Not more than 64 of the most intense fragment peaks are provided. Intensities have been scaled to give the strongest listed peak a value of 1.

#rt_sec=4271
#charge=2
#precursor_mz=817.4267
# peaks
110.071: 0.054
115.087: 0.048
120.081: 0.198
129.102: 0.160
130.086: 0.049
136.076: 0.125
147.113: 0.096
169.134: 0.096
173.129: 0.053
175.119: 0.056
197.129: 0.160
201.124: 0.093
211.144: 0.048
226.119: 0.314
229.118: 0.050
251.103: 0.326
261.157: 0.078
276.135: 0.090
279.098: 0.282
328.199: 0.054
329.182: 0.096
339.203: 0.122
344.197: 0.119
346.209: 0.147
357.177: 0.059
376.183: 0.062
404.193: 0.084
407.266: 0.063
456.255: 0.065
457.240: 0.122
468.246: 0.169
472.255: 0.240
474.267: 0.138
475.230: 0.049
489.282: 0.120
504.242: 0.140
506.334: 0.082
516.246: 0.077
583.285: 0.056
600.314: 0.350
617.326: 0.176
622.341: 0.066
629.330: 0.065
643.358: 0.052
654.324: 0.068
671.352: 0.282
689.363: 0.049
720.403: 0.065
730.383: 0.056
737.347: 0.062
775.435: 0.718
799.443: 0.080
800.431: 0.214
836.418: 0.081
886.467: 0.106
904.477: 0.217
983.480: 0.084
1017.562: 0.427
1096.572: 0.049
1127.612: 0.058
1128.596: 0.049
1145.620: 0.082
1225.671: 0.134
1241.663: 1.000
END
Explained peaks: [(147.113, "y1 +K"), (407.266, "y3 +FI"), (506.334, "y4 +V"), (775.435, "y7 +PGD"), (904.477, "y8 +E"), (1017.562, "y9 +L"), (1145.620, "y10 +Q"), (279.098, "b2 +DY"), (730.383, "b6"), (129.102, "y1-18"), (130.086, "y1-17"), (886.467, "y8-18"), (1127.612, "y10-18"), (1128.596, "y10-17"), (251.103, "a2"), (339.203, "internal-LPQ"), (468.246, "internal-PQLE"), (516.246, "internal-PGDVF"), (629.330, "internal-PGDVFI"), (120.081, "immonium F"), (136.076, "immonium Y")]
Best candidate: DYLPQLEPGDVFIK
Confidence: very strong, 98%
Modifications: none; Calculated monoisotopic mass: 1632.8399 Da; Mass error: -0.7 ppm; Cleavages seen: 8 of 13; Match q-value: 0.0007; Neutral mass: 1632.839 Da; Residues whose order the peaks leave open: D1-Y2, L3-P4, P8-D10, F12-I13

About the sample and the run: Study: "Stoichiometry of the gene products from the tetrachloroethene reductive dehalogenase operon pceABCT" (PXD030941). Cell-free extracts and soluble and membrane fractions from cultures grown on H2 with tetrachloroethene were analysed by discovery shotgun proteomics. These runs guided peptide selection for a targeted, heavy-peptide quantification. Proteins were cut into peptides with trypsin. What were the spectra measured on? Orbitrap Exploris 480.